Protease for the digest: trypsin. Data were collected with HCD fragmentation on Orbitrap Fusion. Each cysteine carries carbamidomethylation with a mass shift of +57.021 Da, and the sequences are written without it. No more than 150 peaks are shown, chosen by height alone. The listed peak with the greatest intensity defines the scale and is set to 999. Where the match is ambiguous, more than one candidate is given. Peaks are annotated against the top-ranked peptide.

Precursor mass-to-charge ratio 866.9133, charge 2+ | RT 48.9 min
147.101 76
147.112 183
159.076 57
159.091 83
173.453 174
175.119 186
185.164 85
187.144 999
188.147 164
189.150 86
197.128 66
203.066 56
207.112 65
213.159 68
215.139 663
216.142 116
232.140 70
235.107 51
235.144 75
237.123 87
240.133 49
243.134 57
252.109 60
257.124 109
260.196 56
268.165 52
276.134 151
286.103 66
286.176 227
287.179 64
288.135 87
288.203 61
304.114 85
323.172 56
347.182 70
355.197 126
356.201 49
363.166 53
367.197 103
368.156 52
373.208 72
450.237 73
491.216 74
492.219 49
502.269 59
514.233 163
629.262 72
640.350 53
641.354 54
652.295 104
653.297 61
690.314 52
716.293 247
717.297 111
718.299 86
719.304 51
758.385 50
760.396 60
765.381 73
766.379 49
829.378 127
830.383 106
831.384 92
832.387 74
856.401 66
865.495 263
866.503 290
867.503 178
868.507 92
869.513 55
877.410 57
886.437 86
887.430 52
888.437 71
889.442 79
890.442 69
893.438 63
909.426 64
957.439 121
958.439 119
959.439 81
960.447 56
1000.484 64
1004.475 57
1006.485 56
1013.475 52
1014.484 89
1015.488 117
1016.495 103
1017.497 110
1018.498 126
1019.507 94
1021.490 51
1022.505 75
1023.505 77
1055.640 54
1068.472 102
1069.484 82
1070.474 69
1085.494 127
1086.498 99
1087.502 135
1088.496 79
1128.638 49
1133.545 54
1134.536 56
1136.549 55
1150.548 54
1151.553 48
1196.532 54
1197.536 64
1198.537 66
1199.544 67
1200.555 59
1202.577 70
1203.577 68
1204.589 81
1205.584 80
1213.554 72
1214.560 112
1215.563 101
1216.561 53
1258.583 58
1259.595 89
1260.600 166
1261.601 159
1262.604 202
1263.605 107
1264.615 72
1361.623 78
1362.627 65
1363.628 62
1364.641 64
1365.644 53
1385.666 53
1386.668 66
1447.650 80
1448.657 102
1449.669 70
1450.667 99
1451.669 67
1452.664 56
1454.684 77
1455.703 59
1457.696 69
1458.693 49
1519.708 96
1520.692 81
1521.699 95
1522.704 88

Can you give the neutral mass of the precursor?
It is 1731.812 Da, since (m/z − 1.00728) × 2 gives that value.

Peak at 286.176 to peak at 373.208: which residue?
The match is serine (S): gap 87.032, residue mass 87.032.

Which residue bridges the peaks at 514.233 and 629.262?
The gap amounts to 115.029; the matching residue is aspartate (D) at residue mass 115.027.

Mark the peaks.
147.11	y1
187.14	a2
188.15	a2 13C
197.13	b2-H2O
215.14	b2
216.14	b2 13C
268.17	b3-H2O
286.18	b3
287.18	b3 13C
355.20	b4-H2O
356.20	b4-H2O 13C
363.17	int. SFQ
367.20	y3
373.21	b4
450.24	y4-CH4SO
502.27	b5-H2O
514.23	y4
629.26	y5
652.30	y6-CH4SO
653.30	y6-CH4SO 13C
716.29	y6
717.30	y6 13C
718.30	y6 13C2
719.30	y6 13C3
758.39	b7-H2O
765.38	y7-CH4SO
766.38	y7-CH4SO 13C
829.38	y7
830.38	y7 13C
831.38	y7 13C2
832.39	y7 13C3
886.44	b8-H2O
893.44	y8-CH4SO
957.44	y8
958.44	y8 13C
959.44	y8 13C2
960.45	y8 13C3
1021.49	y9-CH4SO
1068.47	y9-NH3
1069.48	y9-NH3 13C
1085.49	y9
1086.50	y9 13C
1196.53	y10-NH3
1197.54	y10-NH3 13C
1198.54	y10-NH3 13C2
1199.54	y10-NH3 13C3
1202.58	b11-NH3
1203.58	b11-NH3 13C
1204.59	b11-NH3 13C2
1205.58	b11-NH3 13C3
1213.55	y10
1447.65	y12
1448.66	y12 13C
1449.67	y12 13C2
1450.67	y12 13C3
1454.68	y13-CH4SO

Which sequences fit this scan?
TIASFQQQLSDM(ox)GYK
Probability: 99%